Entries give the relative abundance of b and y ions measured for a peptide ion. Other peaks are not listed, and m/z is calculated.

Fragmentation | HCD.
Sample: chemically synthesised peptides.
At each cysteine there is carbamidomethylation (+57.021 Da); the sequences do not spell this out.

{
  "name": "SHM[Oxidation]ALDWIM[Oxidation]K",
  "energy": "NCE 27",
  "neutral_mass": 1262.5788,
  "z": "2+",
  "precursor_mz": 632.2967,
  "peak_mz": [1117.480,1039.495,970.445,892.460,857.361,821.423,708.339,671.282,593.312,588.781,559.244,556.255,520.251,485.726,443.171,429.184,407.232,372.134,294.148,225.098,147.113],
  "y": [63,495,176,312,166,110,128,209,252,238,22,87,10,35,109,35,69,208,297,1000,86],
  "ion": ["b(9)+","y(8)+","b(8)+","y(7)+","b(7)+","y(6)+","y(5)+","b(6)+","y(4)+","y(9)++","b(9)++","b(5)+","y(8)++","b(8)++","b(4)+","b(7)++","y(3)+","b(3)+","y(2)+","b(2)+","y(1)+"]
}

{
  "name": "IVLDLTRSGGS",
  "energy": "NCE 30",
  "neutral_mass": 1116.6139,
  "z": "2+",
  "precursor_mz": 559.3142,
  "peak_mz": [1012.579,1004.537,955.557,905.469,898.536,811.504,792.385,677.358,655.403,564.274,554.355,502.772,463.226,453.238,441.271,339.182,326.244,307.125,220.093,213.160,163.071,106.050],
  "y": [5,92,7,1000,5,17,419,229,2,180,6,6,50,39,60,12,33,12,2,575,13,11],
  "ion": ["b(10)+","y(10)+","b(9)+","y(9)+","b(8)+","b(7)+","y(8)+","y(7)+","b(6)+","y(6)+","b(5)+","y(10)++","y(5)+","y(9)++","b(4)+","y(7)++","b(3)+","y(4)+","y(3)+","b(2)+","y(2)+","y(1)+"]
}

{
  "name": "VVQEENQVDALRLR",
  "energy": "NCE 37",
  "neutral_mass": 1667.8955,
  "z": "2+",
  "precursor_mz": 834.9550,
  "peak_mz": [1494.791,1470.766,1381.707,1342.707,1213.665,1084.622,1041.485,970.579,926.458,842.521,827.389,785.421,743.452,735.887,699.331,671.857,628.425,607.336,585.288,557.388,542.815,485.793,456.245,444.304,421.764,327.203,288.203,199.144,175.119],
  "y": [23,17,68,55,65,114,21,57,43,100,66,220,158,293,83,113,1000,304,64,36,396,56,168,49,15,299,228,251,602],
  "ion": ["b(13)+","y(12)+","b(12)+","y(11)+","y(10)+","y(9)+","b(9)+","y(8)+","b(8)+","y(7)+","b(7)+","y(13)++","y(6)+","y(12)++","b(6)+","y(11)++","y(5)+","y(10)++","b(5)+","y(4)+","y(9)++","y(8)++","b(4)+","y(3)+","y(7)++","b(3)+","y(2)+","b(2)+","y(1)+"]
}

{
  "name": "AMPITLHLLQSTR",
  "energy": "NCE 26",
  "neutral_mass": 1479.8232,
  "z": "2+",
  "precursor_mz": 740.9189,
  "peak_mz": [1278.753,1181.700,1118.639,1068.616,990.581,967.568,877.496,854.484,764.412,717.425,705.400,639.880,627.353,604.341,534.812,514.269,491.257,484.288,427.746,413.222,363.199,300.138,276.167,203.085,175.119],
  "y": [68,22,10,84,14,54,18,123,21,58,35,1000,18,42,56,13,29,7,10,15,20,24,8,31,15],
  "ion": ["y(11)+","y(10)+","b(10)+","y(9)+","b(9)+","y(8)+","b(8)+","y(7)+","b(7)+","y(6)+","y(12)++","y(11)++","b(6)+","y(5)+","y(9)++","b(5)+","y(4)+","y(8)++","y(7)++","b(4)+","y(3)+","b(3)+","y(2)+","b(2)+","y(1)+"]
}

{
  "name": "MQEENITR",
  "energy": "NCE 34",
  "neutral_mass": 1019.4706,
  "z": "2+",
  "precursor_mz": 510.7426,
  "peak_mz": [889.437,761.379,632.336,503.294,445.222,389.251,389.149,276.167,260.106,175.119],
  "y": [241,1000,288,189,8,65,37,140,199,111],
  "ion": ["y(7)+","y(6)+","y(5)+","y(4)+","y(7)++","y(3)+","b(3)+","y(2)+","b(2)+","y(1)+"]
}